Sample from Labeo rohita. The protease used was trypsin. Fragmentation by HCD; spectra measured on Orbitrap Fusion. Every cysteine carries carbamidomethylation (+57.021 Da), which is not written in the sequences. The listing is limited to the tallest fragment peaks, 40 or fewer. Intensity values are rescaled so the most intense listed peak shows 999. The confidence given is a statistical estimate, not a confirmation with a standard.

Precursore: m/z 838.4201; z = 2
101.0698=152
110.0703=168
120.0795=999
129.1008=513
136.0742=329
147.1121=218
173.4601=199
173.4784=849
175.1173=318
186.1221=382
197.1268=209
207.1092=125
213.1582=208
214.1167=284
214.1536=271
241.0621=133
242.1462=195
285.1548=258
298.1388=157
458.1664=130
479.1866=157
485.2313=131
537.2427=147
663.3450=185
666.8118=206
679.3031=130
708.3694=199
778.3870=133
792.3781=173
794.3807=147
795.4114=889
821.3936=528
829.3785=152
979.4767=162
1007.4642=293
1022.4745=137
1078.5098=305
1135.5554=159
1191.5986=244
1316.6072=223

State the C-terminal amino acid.
It is lysine (K).

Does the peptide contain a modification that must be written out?
Modifications to report: none.

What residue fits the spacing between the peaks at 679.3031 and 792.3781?
A residue mass of 113.0841, that of leucine or isoleucine (L/I), matches the observed gap of 113.0750.

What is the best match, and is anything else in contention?
NVAAEIASQLCDSVAK
Probability: 0.99
Runners-up: none found

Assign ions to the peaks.
129.10: y1-18 | 186.12: a2 | 1078.51: y10 | 1007.46: y9 | 214.12: b2 | 285.15: b3 | 1191.60: y11 | 147.11: y1 | 242.15: int. VAA | 792.38: y7 | 101.07: imm. Q | 485.23: b5 | 679.30: y6

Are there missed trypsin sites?
No.

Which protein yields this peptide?
Signal recognition particle receptor subunit alpha (H4Q32_014262, A0ABQ8LTB8), residues 364 to 379.

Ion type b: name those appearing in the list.
b2, b3 and b5.

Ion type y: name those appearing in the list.
y1, y6, y7, y9, y10 and y11.